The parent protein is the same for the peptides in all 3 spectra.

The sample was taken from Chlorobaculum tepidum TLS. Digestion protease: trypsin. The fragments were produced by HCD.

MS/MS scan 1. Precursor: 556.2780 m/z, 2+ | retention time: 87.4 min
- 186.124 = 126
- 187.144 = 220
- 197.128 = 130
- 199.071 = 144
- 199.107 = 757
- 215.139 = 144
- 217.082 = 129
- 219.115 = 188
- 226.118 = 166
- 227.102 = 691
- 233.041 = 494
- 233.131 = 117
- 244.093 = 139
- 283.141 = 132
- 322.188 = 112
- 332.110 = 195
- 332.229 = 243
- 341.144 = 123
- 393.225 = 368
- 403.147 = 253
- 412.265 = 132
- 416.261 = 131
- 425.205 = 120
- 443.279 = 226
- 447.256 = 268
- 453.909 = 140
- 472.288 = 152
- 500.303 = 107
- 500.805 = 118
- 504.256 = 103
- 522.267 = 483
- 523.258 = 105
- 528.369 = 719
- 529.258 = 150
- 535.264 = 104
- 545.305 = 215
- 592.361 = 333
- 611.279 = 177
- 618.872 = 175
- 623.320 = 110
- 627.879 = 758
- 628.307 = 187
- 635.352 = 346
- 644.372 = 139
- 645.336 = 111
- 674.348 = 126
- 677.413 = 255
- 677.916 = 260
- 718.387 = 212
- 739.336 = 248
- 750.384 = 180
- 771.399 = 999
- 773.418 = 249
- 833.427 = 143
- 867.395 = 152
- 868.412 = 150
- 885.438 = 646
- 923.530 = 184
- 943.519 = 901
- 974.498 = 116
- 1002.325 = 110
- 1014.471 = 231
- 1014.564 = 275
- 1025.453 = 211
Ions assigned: {"a2": 199.107, "b2": 227.102, "b3": 341.144, "y3": 416.261, "y4": 545.305, "y5": 674.348, "y6": 771.399, "y7-NH3": 868.412, "y7": 885.438, "y8": 1014.471}
Match: PENPEEQLR
Match probability: 0.90

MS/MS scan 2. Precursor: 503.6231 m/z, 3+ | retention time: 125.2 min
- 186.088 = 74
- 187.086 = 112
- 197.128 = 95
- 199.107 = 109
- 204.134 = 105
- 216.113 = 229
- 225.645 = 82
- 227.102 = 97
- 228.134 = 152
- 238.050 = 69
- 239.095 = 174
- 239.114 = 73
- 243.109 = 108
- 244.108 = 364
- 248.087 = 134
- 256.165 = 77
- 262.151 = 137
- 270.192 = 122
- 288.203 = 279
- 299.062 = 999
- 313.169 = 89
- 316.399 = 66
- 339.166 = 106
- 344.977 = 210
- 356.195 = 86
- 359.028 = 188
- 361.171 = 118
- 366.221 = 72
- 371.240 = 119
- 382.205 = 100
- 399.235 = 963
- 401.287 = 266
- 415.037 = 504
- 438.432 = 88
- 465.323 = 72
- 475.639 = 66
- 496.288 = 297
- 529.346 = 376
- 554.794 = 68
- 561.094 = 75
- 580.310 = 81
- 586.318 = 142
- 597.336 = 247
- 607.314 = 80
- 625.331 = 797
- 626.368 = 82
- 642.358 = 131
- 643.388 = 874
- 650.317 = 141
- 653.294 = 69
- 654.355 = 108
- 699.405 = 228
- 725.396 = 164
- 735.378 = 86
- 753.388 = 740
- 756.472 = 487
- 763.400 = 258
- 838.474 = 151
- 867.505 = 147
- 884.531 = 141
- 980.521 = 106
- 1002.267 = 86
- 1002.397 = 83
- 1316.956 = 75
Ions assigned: {"int(EP-CO)": 199.107, "int(EP)": 227.102, "int(LN)": 228.134, "int(NQ)": 243.109, "b2": 270.192, "y2": 288.203, "b5(2+)": 313.169, "int(QLN)": 356.195, "a3": 371.240, "b3-NH3": 382.205, "b3": 399.235, "y3": 401.287, "b4": 496.288, "y4": 529.346, "b9(2+)": 554.794, "a5": 597.336, "b5-H2O": 607.314, "b5": 625.331, "y5-NH3": 626.368, "y5": 643.388, "a6": 725.396, "b6-H2O": 735.378, "b6": 753.388, "y6": 756.472, "y7-NH3": 867.505, "y7": 884.531, "b8": 980.521}
Match: RIEPEQLNQLLR
Match probability: 0.99

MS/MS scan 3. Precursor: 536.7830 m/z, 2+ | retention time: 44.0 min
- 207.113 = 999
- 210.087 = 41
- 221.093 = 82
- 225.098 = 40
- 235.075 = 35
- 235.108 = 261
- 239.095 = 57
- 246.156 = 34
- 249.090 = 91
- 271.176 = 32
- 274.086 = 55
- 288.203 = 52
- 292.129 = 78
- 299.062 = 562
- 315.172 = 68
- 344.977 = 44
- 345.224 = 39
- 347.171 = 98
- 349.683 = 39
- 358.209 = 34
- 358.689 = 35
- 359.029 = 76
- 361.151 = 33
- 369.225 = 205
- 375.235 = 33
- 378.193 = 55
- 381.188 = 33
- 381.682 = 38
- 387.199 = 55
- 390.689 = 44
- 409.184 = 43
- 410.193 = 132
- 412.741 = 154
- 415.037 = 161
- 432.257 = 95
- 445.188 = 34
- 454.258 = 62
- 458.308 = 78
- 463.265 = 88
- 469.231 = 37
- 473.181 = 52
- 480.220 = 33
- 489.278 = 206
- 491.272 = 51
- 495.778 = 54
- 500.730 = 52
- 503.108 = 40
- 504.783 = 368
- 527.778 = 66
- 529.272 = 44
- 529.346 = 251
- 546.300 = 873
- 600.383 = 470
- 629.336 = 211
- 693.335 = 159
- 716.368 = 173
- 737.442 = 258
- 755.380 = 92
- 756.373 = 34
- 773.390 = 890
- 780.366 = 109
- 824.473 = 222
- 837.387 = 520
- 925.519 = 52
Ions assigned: {"a2": 221.093, "y2": 246.156, "b2": 249.090, "y3": 345.224, "y7(2+)": 369.225, "b4-CH4SO": 409.184, "y8(2+)": 412.741, "a4": 445.188, "y9-H2O(2+)": 454.258, "y4": 458.308, "y9(2+)": 463.265, "b4": 473.181, "b5-CH4SO": 480.220, "precursor-CH4SO(2+)": 504.783, "precursor-H2O(2+)": 527.778, "y5": 529.346, "y6": 600.383, "y7": 737.442, "y8": 824.473, "y9": 925.519}
Match: M(+15.99)TSHAALVAR
Match probability: 0.99

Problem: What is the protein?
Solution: Pyruvate, phosphate dikinase (ppd, Q8KBV0).

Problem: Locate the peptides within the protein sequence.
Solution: PENPEEQLR (219-227), RIEPEQLNQLLR (389-400), MTSHAALVAR (478-487).

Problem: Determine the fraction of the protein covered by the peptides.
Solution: The coverage comes to 31 of 915 residues, or 3%.